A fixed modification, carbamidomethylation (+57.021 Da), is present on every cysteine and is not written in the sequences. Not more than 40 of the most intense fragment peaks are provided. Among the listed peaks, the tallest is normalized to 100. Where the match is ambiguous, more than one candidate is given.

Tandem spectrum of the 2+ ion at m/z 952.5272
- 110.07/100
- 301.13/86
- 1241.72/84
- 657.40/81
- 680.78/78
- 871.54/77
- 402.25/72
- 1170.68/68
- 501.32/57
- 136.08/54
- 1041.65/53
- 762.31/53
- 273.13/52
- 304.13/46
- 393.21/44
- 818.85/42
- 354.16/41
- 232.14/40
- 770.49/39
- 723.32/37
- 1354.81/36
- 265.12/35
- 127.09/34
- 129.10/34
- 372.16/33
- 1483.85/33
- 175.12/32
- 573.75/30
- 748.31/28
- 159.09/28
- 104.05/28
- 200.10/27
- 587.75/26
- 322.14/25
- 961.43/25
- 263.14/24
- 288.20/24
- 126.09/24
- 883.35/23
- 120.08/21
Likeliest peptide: YTGVELAEK[+42.0106]TLGVVGLGR
How sure: confident
Alternative assignments: none close
PTMs: acetylation on K9; Residues the ladder does not order: Y1-T2, G12-V13, G15-L16
Labelled peaks:
- y1, 175.12
- y2, 232.14
- y4, 402.25
- y5, 501.32
- y7, 657.40
- y8, 770.49
- y9, 871.54
- y10, 1041.65
- y11, 1170.68
- y12, 1241.72
- y13, 1354.81
- y14, 1483.85
- b2, 265.12
- b3, 322.14
- b3-H2O, 304.13
- Imm-K(ac)-NH3, 126.09
- Imm-Y, 136.08

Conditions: In terms of species, the sample is from Streptomyces coelicolor. Recorded for this sample: strain: M145; material: mycelium cells; medium: TSB with 50 mM glucose; time: log phase, 2 days. Protease for the digest: trypsin. Spectra from Q Exactive HF-X, fragmentation method HCD.